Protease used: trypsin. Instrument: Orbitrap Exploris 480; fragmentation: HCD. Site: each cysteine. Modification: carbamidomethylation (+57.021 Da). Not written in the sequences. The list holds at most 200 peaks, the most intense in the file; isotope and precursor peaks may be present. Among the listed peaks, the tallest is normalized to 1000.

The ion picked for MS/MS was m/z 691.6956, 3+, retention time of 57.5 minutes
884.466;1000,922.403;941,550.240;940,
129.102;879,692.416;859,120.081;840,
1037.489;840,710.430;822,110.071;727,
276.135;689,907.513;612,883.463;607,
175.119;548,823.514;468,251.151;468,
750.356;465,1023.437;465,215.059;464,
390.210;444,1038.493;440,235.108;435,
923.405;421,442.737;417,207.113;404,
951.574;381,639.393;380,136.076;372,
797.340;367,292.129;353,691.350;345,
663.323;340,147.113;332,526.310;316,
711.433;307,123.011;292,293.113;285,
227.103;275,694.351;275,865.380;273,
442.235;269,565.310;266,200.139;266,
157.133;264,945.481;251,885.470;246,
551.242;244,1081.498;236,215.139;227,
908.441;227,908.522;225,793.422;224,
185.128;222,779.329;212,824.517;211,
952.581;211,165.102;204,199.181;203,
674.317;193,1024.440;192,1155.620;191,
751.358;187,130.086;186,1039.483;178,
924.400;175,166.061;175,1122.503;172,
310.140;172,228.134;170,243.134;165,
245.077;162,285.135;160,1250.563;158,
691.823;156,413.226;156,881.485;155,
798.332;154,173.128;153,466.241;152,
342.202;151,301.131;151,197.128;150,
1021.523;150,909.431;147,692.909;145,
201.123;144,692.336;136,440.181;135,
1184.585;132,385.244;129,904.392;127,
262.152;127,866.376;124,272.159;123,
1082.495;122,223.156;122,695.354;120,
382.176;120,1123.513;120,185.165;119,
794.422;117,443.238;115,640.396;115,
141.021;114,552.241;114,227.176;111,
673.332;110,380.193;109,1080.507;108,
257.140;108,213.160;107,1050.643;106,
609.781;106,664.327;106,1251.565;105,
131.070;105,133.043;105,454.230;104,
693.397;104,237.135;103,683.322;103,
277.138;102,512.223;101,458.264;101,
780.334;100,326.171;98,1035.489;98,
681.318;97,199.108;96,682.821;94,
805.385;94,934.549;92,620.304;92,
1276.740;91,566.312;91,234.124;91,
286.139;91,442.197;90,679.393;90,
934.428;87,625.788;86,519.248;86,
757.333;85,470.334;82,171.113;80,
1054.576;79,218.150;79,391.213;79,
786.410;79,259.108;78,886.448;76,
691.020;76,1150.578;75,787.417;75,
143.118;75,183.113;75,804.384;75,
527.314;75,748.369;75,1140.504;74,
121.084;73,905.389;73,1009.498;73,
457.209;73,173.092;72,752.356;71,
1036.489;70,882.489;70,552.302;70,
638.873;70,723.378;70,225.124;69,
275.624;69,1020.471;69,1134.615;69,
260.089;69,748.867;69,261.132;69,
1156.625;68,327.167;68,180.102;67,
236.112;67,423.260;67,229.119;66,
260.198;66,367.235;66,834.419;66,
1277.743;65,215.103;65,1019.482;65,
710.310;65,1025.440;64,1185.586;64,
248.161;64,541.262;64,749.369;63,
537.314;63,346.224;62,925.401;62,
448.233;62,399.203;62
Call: LHEGDTGSPEVQIAILTHR, firm, 99%
Mods: none
Theoretical neutral mass: 2072.0651 Da
Cleavages seen: 12 of 18
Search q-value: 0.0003
Order not shown by the fragments: L1-H2, G4-G7, P9-E10, T17-H18
Peak labels:
  710.430 y6+
  110.071 imm. H
  175.119 y1+
  823.514 y7+
  251.151 b2+
  1023.437 b10+
  951.574 y8+
  639.393 y5+
  797.340 b8+
  526.310 y4+
  711.433 y6+ M+1
  779.329 b8-H2O+
  824.517 y7+ M+1
  952.581 y8+ M+1
  1024.440 b10+ M+1
  1122.503 b11+
  1250.563 b12+
  413.226 y3+
  223.156 a2+
  1123.513 b11+ M+1
  640.396 y5+ M+1
  380.193 b3+
  1050.643 y9+
  1251.565 b12+ M+1
  454.230 int PEVQ
  693.397 y6-NH3+
  512.223 b10++
  780.334 b8-H2O+ M+1
  326.171 int PEV
  934.549 y8-NH3+
  1276.740 y11+
  625.788 b12++
  527.314 y4+ M+1
  638.873 y11++
  1277.743 y11+ M+1
  710.310 b7+
  1025.440 b10+ M+2